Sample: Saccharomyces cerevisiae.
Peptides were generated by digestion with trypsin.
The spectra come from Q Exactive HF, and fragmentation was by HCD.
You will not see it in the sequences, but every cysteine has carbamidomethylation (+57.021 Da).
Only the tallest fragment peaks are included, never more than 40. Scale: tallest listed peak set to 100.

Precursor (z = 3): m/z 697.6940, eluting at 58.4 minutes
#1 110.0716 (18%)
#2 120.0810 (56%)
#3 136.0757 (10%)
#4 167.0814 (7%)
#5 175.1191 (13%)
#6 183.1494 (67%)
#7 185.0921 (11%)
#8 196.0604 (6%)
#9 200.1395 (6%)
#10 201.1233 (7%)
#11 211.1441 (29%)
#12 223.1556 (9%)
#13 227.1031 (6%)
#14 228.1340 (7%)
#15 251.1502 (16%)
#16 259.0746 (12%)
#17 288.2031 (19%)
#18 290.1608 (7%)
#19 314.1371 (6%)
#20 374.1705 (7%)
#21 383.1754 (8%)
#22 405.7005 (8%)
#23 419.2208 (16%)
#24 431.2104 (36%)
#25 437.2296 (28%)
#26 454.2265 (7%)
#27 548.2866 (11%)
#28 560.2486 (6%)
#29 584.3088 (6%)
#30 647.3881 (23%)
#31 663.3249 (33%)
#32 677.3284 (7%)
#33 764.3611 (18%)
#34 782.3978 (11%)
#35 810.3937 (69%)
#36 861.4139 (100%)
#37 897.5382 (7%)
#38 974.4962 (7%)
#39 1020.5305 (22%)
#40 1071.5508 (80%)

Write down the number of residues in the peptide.
The peptide has 17 residues.

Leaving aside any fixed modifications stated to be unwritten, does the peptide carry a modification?
Nope.

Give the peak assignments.
110.0716: immonium H
120.0810: immonium F
167.0814: int(PS-H2O)
175.1191: y1
183.1494: int(PL-CO)
185.0921: int(PS)
211.1441: int(PL)
223.1556: a2
227.1031: int(PE)
251.1502: b2
288.2031: y2
314.1371: int(PSE)
374.1705: y6-NH3++
405.7005: b6++
419.2208: b3-H2O
431.2104: y7++
437.2296: b3
454.2265: b7++
548.2866: y4
560.2486: int(WPEF)
584.3088: y10-NH3++
663.3249: b5
677.3284: y5
764.3611: y6
782.3978: a6
810.3937: b6
861.4139: y7
974.4962: y8
1020.5305: b8
1071.5508: y9

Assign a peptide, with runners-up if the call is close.
HIWPEFPLPLPSEMEIR [0.99]

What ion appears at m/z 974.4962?
At m/z 974.4962 the ion is y8, which denotes the last 8 residues (LPSEMEIR), charge 1+.

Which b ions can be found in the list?
b2, b3, b5, b6, b7 and b8.